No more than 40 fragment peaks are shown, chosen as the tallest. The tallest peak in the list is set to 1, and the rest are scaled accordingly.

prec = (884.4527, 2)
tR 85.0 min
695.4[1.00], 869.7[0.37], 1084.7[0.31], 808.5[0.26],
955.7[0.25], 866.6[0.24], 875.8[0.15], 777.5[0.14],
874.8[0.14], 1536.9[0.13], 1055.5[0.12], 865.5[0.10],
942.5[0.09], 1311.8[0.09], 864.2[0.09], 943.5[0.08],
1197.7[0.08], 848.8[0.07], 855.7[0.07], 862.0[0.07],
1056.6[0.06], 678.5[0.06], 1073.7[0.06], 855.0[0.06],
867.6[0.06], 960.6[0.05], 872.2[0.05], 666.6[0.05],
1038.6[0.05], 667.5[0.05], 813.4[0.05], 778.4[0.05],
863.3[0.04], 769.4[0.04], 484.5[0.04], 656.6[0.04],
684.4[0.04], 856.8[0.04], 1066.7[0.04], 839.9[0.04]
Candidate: TILENIEFLPNHDGR (0.99)
PTMs: none; Molecular formula: C78H122N22O25; Theoretical neutral mass: 1766.8951 Da; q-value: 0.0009; Species: Saccharomyces cerevisiae
What each peak is:
mz,ion
484.5,y4
666.6,b6-H2O
678.5,y6-NH3
684.4,b6
695.4,y6
777.5,y13^2
808.5,y7
813.4,b7
875.8,parent-H2O^2
942.5,b8-H2O
955.7,y8
960.6,b8
1066.7,y9-H2O
1073.7,b9
1084.7,y9
1197.7,y10
1311.8,y11
1536.9,b13

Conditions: Material from Saccharomyces cerevisiae was analysed. Experimental condition: material: mother cells; treatment: alpha-factor synchronization; time: one cell cycle after G1 release; fraction: fraction 5. Protein digestion was performed with trypsin. Spectrometer: LTQ Orbitrap. Fragment m/z values are accurate only to about 0.5.